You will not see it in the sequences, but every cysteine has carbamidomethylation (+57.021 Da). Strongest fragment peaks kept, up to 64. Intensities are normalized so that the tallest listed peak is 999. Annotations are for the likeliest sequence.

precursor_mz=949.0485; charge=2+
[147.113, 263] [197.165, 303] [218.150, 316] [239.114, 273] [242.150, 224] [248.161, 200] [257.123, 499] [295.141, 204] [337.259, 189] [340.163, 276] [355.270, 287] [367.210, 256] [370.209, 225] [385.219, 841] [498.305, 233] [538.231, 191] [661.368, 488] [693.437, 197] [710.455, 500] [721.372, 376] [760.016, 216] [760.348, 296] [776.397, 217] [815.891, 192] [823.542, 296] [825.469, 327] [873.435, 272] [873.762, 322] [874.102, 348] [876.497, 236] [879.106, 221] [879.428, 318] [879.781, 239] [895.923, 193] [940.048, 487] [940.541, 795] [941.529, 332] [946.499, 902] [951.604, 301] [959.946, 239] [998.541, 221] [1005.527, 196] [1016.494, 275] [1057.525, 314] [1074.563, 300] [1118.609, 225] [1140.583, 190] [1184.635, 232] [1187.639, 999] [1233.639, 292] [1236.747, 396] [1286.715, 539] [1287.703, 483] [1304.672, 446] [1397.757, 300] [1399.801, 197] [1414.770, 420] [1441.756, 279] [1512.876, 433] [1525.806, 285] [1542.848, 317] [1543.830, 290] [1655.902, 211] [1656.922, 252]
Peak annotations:
ion	m/z
y1	147.113
y2	248.161
y3	385.219
y4	498.305
y5	661.368
y6	776.397
y8	946.499
y9	1074.563
y10	1187.639
y11	1286.715
y12	1414.770
y13	1542.848
y14	1655.902
b3	355.270
b6	710.455
b7	823.542
b8	951.604
b11	1236.747
b12	1399.801
b13	1512.876
b14++	825.469
y3-H2O	367.210
y9-NH3	1057.525
y12-NH3	1397.757
y13-NH3	1525.806
y15-NH3++	876.497
b3-H2O	337.259
b6-NH3	693.437
p-H2O++	940.048
p-NH3++	940.541
internal HT	239.114
internal IQ	242.150
internal QQ	257.123
internal IQQ	370.209
Possible sequences:
- KIIQQVLQGLDYLHTK - 99%
Modified residues: none | Chemical formula: C87H145N23O24 | Bonds covered: 13 of 15 | From protein: SRSF protein kinase 1 (SRPK1, Q96SB4) | Species: Homo sapiens | Measured neutral mass: 1896.082 Da | Order taken from the database: K1-I2, G9-L10

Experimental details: Sample organism: Homo sapiens. Conditions of this sample: run type: fraction series; strain: MHCC97H; material: cells; health: hepatocellular carcinoma; method: Q Exactive, data-dependent LC-MS/MS; fraction: fraction 21. Fragmentation = HCD.